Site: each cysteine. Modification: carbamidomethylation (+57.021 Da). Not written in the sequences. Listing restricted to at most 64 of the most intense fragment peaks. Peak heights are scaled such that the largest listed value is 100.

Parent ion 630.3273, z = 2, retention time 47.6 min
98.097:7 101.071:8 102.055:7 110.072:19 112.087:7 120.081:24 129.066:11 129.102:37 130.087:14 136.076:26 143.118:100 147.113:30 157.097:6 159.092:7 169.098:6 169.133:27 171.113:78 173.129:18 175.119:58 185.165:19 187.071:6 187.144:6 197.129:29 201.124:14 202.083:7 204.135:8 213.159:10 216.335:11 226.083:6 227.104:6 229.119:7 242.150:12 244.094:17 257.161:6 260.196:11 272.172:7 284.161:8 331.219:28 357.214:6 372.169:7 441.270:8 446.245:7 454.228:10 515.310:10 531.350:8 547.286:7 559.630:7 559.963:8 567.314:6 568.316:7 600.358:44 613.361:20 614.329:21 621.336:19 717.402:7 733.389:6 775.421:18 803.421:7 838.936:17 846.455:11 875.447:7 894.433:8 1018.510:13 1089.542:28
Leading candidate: AVAGDAS[Formyl]ESALLK (prob. 85%)
PTMs: formylation on S7 | Monoisotopic mass: 1258.6405 Da | Intensity explained: 37% | Backbone bonds with an ion: 7 of 12 | Protein: Sodium/potassium-transporting ATPase subunit alpha-1 (Atp1a1, Q8VDN2) | Neutral mass: 1258.640 Da | Residues the ladder does not order: A1-V2, G4-D5, S7-E8, S9-L11
Ions assigned:
147.113,y1
260.196,y2
531.350,y5
775.421,y7
846.455,y8
1018.510,y10
1089.542,y11
171.113,b2
242.150,b3
129.102,y1-H2O
130.087,y1-NH3
143.118,a2
244.094,int(AGD)
102.055,Imm-E

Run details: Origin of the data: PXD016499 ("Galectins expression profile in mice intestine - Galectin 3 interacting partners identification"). Origin (species): Mus musculus. Experimental condition: strain: C57BL/6; material: jejunum enterocytes. Protein digestion was performed with trypsin. Fragmented by HCD.